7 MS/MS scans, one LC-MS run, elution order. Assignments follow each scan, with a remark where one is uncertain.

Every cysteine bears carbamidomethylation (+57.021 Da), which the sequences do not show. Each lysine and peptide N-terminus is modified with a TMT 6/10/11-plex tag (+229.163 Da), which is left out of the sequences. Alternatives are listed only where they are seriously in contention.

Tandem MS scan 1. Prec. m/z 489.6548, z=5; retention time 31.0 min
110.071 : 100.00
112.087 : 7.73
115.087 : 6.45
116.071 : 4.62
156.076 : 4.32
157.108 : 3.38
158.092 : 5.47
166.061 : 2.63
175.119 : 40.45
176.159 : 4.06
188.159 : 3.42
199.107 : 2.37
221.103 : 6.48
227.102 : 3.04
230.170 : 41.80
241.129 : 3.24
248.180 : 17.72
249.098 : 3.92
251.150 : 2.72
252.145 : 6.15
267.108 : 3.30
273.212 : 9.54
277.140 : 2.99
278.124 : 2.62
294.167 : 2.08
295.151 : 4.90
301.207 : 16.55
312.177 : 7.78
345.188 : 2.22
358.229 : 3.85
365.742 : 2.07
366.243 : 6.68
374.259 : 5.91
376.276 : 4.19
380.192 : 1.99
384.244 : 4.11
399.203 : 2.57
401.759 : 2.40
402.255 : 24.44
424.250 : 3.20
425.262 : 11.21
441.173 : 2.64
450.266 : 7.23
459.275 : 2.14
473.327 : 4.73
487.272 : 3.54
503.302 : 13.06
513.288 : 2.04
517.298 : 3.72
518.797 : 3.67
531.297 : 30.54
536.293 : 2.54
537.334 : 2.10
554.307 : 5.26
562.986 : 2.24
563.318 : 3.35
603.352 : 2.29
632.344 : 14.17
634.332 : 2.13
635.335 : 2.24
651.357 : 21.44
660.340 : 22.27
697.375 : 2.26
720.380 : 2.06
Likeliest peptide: ATEEHSTRQKS(ph)PEIHR (strong, 95%)
Elemental formula: C94[13C]8H169N30[15N]2O35P
Precursor mass error: +0.1 ppm
Identified fragments:
- H immonium, 110.071
- R-NH3 immonium, 112.087
- y1-H2O, 157.108
- y1-NH3, 158.092
- y1, 175.119
- internal PE-CO, 199.107
- internal PE, 227.102
- tag ion, 230.170
- internal EH-H2O, 249.098
- internal IH, 251.150
- internal EH, 267.108
- a1, 273.212
- y2-H2O, 294.167
- y2-NH3, 295.151
- b1, 301.207
- y2, 312.177
- internal STR, 345.188
- a2, 374.259
- internal EIH, 380.192
- b2-H2O, 384.244
- b5^2, 399.203
- b2, 402.255
- y3, 425.262
- a3, 503.302
- b3-H2O, 513.288
- b3, 531.297
- y4-H2O, 536.293
- y4, 554.307
- y8-H3PO4^2, 603.352
- a4, 632.344
- y5-NH3, 634.332
- y5, 651.357
- b4, 660.340
- y6-H3PO4, 720.380

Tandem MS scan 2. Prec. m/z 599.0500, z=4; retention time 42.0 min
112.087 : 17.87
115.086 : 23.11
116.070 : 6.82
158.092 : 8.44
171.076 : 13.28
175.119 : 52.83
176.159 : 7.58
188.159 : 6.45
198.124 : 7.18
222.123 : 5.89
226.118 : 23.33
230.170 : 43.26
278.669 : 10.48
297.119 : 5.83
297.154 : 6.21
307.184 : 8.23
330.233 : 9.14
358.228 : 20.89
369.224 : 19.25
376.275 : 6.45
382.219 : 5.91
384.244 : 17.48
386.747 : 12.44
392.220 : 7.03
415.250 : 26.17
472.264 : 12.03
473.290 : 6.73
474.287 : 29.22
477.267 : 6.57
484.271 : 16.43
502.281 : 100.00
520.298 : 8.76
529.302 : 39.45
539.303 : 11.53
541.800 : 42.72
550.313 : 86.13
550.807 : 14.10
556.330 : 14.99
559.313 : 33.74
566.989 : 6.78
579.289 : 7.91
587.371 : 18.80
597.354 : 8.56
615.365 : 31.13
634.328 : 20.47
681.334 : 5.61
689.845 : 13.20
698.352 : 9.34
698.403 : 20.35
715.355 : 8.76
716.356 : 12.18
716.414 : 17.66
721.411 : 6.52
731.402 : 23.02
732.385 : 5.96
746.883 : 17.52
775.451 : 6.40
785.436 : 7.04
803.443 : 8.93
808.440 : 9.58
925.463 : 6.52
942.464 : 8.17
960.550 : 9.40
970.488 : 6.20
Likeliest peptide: QGSITSPQANEQSVT(ph)PQRR (moderate, 70%) or QGSITSPQANEQS(ph)VTPQRR (very weak, 30%)
Positional isomers that this scan does not fully resolve.
Identified fragments under the best match:
- R-NH3 immonium, 112.087
- y1-NH3, 158.092
- y1, 175.119
- internal PQ-CO, 198.124
- internal PQ, 226.118
- tag ion, 230.170
- y4^2, 278.669
- internal PQA, 297.154
- a1, 330.233
- b1, 358.228
- internal PQR, 382.219
- b2, 415.250
- a3, 474.287
- y8-H3PO4^2, 477.267
- b3-H2O, 484.271
- b3, 502.281
- y4-NH3, 539.303
- y4, 556.330
- a4, 587.371
- b4-H2O, 597.354
- b4, 615.365
- y11-H3PO4^2, 634.328
- y12-H3PO4^2, 698.352
- b5-H2O, 698.403
- b5, 716.414
- y13-H3PO4^2, 746.883
- a6, 775.451
- b6-H2O, 785.436
- b6, 803.443

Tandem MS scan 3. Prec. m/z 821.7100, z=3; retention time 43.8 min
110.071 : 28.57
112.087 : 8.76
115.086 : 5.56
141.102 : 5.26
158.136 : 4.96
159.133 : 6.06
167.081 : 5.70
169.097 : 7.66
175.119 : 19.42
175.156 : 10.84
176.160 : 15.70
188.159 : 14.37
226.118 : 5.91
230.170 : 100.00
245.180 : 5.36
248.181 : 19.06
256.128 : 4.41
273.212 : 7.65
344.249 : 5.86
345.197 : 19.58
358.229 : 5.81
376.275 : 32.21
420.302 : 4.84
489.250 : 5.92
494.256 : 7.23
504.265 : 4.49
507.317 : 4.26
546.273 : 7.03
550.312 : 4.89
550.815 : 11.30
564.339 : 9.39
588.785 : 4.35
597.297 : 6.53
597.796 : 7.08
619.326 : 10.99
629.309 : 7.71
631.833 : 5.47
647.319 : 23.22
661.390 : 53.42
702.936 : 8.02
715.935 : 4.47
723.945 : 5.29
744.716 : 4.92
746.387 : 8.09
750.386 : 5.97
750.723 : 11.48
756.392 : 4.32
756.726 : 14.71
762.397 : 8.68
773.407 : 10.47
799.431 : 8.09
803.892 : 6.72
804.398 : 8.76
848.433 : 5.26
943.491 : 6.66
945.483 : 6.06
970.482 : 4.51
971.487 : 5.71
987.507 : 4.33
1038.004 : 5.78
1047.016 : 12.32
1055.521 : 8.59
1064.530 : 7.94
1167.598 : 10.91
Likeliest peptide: DGSGTPSRHS(ph)LSGSS(ph)PGMK (weak, 60%) or DGSGTPSRHS(ph)LS(ph)GSSPGMK (very weak, 15%) or DGSGTPSRHS(ph)LSGS(ph)SPGMK (very weak, 10%) or DGSGTPSRHSLSGS(ph)S(ph)PGMK (very weak, 5%)
Positional isomers that this scan does not fully resolve.
Identified fragments under the best match:
- H immonium, 110.071
- R-NH3 immonium, 112.087
- tag ion, 230.170
- internal GTP, 256.128
- b1, 345.197
- y1, 376.275
- b3, 489.250
- b8^2, 494.256
- y2, 507.317
- b4, 546.273
- y3, 564.339
- b10-H3PO4^2, 597.297
- b10-H3PO4^2+i, 597.796
- a5, 619.326
- b5-H2O, 629.309
- b5, 647.319
- y4, 661.390
- b8-NH3, 970.482
- b8, 987.507

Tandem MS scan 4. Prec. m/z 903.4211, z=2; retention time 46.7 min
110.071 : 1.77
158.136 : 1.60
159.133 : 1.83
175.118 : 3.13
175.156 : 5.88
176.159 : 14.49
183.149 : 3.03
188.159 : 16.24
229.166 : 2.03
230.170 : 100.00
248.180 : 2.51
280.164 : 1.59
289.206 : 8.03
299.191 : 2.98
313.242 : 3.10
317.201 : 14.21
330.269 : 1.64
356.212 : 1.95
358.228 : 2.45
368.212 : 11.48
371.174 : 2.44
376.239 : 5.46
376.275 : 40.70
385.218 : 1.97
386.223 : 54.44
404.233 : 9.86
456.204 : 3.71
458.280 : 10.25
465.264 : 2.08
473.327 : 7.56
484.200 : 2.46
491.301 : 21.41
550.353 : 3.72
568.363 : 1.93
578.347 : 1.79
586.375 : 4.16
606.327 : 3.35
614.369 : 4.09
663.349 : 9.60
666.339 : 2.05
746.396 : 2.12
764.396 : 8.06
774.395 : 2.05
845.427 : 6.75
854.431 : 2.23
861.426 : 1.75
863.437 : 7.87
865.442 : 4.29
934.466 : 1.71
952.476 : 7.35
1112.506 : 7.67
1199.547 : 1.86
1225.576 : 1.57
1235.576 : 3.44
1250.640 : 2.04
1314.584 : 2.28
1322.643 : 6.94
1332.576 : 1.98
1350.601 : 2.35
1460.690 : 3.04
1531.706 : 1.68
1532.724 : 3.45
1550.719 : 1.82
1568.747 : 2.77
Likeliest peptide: SS(ph)PICSTTGDDK (very strong, 98%)
Elemental formula: C65[13C]8H123N16[15N]2O30PS
Precursor mass error: -2.4 ppm
Identified fragments:
- tag ion, 230.170
- a1, 289.206
- b1, 317.201
- internal PIC, 371.174
- y1, 376.275
- b2-H3PO4, 386.223
- a2, 456.204
- b2, 484.200
- y2, 491.301
- y3, 606.327
- y4, 663.349
- y5, 764.396
- parent-H3PO4^2, 854.431
- y6, 865.442
- y7-H2O, 934.466
- y7, 952.476
- y8, 1112.506
- y10, 1322.643

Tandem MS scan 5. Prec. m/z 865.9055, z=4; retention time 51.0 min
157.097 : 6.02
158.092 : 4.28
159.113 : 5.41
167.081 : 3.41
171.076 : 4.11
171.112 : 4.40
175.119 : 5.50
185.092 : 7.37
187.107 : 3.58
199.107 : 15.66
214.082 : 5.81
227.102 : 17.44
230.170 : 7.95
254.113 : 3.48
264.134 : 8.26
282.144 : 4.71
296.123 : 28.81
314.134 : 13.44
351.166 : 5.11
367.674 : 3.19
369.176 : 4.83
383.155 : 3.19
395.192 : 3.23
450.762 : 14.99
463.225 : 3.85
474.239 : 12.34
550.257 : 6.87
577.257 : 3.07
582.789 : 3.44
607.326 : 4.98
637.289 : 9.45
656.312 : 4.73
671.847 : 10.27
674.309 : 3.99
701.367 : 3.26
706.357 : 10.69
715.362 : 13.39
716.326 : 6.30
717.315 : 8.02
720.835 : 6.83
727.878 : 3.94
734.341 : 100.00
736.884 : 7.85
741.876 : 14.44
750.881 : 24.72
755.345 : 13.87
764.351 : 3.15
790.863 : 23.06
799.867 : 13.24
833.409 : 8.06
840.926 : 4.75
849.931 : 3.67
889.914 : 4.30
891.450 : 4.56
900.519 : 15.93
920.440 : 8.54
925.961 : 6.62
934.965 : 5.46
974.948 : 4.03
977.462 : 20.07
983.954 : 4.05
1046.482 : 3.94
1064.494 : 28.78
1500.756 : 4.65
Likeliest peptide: EDKS(ph)PSEESAPTTSPESVSGSVPSSGSSGR (very strong, 98%)
Elemental formula: C132[13C]8H229N36[15N]2O61P
Precursor mass error: -0.1 ppm
Identified fragments:
- internal PS-CO, 157.097
- y1-NH3, 158.092
- internal SV-CO, 159.113
- internal PS-H2O, 167.081
- internal PT-CO, 171.112
- y1, 175.119
- internal PS, 185.092
- internal SV, 187.107
- internal PT, 199.107
- internal PE, 227.102
- tag ion, 230.170
- internal PSE-H2O, 296.123
- internal PSE, 314.134
- y8^2, 367.674
- b4-H3PO4^2, 450.762
- y5, 463.225
- b2, 474.239
- y6, 550.257
- b6-H2O^2, 582.789
- b7-H3PO4^2, 607.326
- y7, 637.289
- b7^2, 656.312
- b8-H3PO4^2, 671.847
- b9-H3PO4^2, 715.362
- y8-H2O, 716.326
- y8-NH3, 717.315
- b8^2, 720.835
- y8, 734.341
- b10-H3PO4^2, 750.881
- b9-H2O^2, 755.345
- b9^2, 764.351
- b10-H2O^2, 790.863
- b10^2, 799.867
- y9, 833.409
- b12-H3PO4^2, 849.931
- b12-H2O^2, 889.914
- b4-H3PO4, 900.519
- y10, 920.440
- y11, 977.462
- b14-H2O^2, 983.954
- y12-H2O, 1046.482
- y12, 1064.494
- b10-H3PO4, 1500.756

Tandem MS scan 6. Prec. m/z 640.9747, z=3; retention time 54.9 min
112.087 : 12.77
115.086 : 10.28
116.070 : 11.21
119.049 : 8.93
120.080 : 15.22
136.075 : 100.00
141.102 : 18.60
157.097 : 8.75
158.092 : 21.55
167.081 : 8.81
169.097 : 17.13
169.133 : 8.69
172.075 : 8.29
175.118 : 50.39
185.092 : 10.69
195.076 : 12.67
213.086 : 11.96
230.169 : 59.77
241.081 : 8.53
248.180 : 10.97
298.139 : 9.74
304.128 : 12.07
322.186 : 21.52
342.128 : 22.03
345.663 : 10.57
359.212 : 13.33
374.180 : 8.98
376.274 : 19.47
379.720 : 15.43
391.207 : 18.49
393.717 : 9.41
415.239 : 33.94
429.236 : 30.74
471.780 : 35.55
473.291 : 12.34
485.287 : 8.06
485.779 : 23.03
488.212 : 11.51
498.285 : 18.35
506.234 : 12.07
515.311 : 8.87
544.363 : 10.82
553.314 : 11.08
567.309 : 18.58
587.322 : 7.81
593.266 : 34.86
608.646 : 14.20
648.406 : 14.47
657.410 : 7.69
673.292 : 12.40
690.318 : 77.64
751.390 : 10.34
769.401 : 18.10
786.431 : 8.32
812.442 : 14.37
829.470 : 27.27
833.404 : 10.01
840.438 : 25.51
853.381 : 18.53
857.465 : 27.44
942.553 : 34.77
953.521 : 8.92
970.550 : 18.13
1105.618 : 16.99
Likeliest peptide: ERPSSAIYPSDS(ph)FR (very strong, 98%)
Elemental formula: C78[13C]4H127N21[15N]O29P
Precursor mass error: +2.1 ppm
Identified fragments:
- R-NH3 immonium, 112.087
- F immonium, 120.080
- Y immonium, 136.075
- internal PS-CO, 157.097
- y1-NH3, 158.092
- internal PS-H2O, 167.081
- y1, 175.118
- internal PS, 185.092
- tag ion, 230.169
- y2, 322.186
- y6-H3PO4^2, 345.663
- b1, 359.212
- y3-H3PO4, 391.207
- b5^2, 393.717
- b6^2, 429.236
- b7^2, 485.779
- b2-NH3, 498.285
- y4-H3PO4, 506.234
- b2, 515.311
- b8^2, 567.309
- y5-H3PO4, 593.266
- y6-H3PO4, 690.318
- b5-NH3, 769.401
- b5, 786.431
- a6, 829.470
- b6-NH3, 840.438
- y7-H3PO4, 853.381
- b6, 857.465
- a7, 942.553
- b7-NH3, 953.521
- b7, 970.550

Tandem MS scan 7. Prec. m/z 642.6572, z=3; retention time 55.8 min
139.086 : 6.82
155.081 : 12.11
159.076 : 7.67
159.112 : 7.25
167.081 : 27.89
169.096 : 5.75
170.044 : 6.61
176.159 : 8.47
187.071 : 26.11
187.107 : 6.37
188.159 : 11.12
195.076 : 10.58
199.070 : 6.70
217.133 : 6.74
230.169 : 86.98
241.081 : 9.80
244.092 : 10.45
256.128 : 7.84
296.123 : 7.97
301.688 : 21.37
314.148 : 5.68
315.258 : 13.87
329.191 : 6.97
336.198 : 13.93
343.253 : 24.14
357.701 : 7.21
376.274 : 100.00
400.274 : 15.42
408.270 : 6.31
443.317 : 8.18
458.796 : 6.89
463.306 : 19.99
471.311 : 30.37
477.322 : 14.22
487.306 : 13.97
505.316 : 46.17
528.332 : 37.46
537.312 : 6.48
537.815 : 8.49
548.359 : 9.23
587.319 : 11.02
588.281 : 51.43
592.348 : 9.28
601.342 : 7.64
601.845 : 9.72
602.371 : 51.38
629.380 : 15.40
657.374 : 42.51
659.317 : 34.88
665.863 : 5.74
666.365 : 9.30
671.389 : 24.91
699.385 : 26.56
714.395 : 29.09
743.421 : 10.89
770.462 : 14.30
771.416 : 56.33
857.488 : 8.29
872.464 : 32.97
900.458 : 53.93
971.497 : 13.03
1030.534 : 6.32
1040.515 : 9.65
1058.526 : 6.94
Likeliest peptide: LGAGEGGEASVS(ph)PEK (very strong, 99%)
Elemental formula: C73[13C]8H135N18[15N]2O31P
Precursor mass error: -2.7 ppm
Identified fragments:
- internal AS, 159.076
- internal SV-CO, 159.112
- internal SV-H2O, 169.096
- internal GE, 187.071
- internal SV, 187.107
- tag ion, 230.169
- internal GEG, 244.092
- y3^2, 301.688
- a1, 315.258
- y4-H3PO4^2, 336.198
- b1, 343.253
- y1, 376.274
- b2, 400.274
- a3, 443.317
- b3, 471.311
- y2-H2O, 487.306
- y2, 505.316
- b4, 528.332
- y3, 602.371
- a5, 629.380
- b5, 657.374
- y4-H3PO4, 671.389
- b6, 714.395
- a7, 743.421
- y5-H3PO4, 770.462
- b7, 771.416
- y6-H3PO4, 857.488
- a8, 872.464
- b8, 900.458
- b9, 971.497
- a10, 1030.534
- b10-H2O, 1040.515
- b10, 1058.526

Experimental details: The sample was prepared from Homo sapiens. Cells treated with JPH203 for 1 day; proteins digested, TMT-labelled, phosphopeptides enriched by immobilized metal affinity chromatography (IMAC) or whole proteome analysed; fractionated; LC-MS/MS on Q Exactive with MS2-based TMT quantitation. enzyme=trypsin. Acquisition instrument: Q Exactive.